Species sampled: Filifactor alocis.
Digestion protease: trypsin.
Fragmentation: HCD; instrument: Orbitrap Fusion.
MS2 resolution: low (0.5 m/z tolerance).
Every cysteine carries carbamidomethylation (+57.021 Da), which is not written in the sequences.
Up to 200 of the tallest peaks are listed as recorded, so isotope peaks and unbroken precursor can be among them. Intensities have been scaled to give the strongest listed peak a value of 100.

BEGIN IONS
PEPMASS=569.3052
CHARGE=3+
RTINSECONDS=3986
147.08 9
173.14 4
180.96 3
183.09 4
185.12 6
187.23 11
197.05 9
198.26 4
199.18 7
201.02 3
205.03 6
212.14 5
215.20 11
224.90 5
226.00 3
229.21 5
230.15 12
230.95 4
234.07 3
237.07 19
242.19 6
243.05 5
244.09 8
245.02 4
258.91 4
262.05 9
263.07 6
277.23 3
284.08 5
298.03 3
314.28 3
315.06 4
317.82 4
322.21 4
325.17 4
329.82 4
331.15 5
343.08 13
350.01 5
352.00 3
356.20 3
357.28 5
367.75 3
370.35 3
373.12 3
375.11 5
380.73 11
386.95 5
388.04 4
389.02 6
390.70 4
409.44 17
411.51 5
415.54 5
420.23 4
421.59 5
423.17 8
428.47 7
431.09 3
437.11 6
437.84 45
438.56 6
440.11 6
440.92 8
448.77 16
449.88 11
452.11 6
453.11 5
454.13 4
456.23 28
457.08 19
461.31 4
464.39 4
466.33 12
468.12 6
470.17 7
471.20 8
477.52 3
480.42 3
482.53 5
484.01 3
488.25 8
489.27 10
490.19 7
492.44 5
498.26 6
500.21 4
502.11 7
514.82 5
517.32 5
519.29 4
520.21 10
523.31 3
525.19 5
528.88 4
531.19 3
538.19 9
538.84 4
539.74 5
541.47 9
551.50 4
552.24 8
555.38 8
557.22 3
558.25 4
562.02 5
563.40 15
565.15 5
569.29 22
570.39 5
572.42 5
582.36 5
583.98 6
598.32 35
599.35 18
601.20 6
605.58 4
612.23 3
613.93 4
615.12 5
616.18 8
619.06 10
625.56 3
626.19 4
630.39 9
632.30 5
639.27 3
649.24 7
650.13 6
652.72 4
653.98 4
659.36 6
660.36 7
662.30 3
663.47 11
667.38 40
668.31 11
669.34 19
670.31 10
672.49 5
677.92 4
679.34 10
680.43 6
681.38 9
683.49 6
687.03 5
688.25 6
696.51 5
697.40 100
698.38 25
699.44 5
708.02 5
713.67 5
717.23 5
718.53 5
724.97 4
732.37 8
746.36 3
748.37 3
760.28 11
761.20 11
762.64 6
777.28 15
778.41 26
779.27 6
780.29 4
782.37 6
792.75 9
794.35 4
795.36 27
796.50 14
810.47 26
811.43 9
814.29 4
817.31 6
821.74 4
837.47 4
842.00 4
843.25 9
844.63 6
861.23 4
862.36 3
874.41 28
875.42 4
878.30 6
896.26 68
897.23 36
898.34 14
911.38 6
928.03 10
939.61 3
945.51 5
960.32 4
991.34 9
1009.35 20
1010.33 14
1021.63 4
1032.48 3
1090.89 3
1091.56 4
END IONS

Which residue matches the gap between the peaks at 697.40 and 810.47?
Spacing 113.07 -> leucine or isoleucine (L/I), residue mass 113.08.

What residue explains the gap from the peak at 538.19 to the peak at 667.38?
Gap: 129.19 | Match: glutamate (E) | Residue mass: 129.04

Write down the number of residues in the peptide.
Length: 15 residues.

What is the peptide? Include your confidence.
1) KLLDAGVITQEEFDK, 99%

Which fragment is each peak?
147.08 = y1, 242.19 = b2, 244.09 = y2-H2O, 262.05 = y2, 448.77 = y7 2+, 456.23 = b9 2+, 520.21 = b10 2+ or y4-H2O, 538.19 = y4, 541.47 = b5, 563.40 = precursor-H2O 3+, 598.32 = b6, 619.06 = y11 2+, 667.38 = y5, 668.31 = y5 13C, 697.40 = b7, 698.38 = b7 13C, 777.28 = y6-H2O, 795.36 = y6, 796.50 = y6 13C, 810.47 = b8, 811.43 = b8 13C, 896.26 = y7, 897.23 = y7 13C, 1009.35 = y8, 1010.33 = y8 13C

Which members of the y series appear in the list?
y1, y2, y4, y5, y6, y7, y8 and y11.